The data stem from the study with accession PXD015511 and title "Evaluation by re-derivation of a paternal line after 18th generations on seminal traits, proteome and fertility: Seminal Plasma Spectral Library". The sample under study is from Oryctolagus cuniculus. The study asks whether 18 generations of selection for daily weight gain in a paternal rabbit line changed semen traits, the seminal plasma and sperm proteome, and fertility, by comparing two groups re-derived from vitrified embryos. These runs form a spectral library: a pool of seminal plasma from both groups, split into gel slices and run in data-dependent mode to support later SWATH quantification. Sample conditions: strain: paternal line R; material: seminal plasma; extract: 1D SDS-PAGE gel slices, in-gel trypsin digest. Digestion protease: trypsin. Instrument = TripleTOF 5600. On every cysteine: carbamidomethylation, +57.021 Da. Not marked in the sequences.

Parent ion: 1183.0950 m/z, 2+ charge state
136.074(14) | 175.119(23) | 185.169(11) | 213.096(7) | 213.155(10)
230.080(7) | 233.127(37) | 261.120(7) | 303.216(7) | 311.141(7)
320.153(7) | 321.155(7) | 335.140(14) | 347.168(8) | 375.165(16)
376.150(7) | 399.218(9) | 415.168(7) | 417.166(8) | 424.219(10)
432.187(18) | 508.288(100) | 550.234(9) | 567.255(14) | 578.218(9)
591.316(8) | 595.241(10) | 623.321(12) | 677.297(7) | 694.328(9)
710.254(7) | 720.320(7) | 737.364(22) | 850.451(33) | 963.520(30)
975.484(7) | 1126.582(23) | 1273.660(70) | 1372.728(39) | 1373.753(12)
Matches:
1. IVADPYNGYVFYLLNDGIYR, near certain
Molecular formula: C113H161N25O31 | Intensity explained: 69% | Bonds covered: 10 of 19 | Neutral mass: 2364.175 Da
Peaks accounted for: 175.119 (y1), 508.288 (y4), 623.321 (y5), 737.364 (y6), 850.451 (y7), 963.520 (y8), 1126.582 (y9), 1273.660 (y10), 1372.728 (y11), 399.218 (b4), 321.155 (y2-NH3), 720.320 (y6-NH3), 975.484 (y16-NH3 2+), 185.169 (a2), 230.080 (internal-ND), 311.141 (internal-FY), 375.165 (internal-PYN), 376.150 (internal-DPY), 432.187 (internal-PYNG), 136.074 (imm. Y)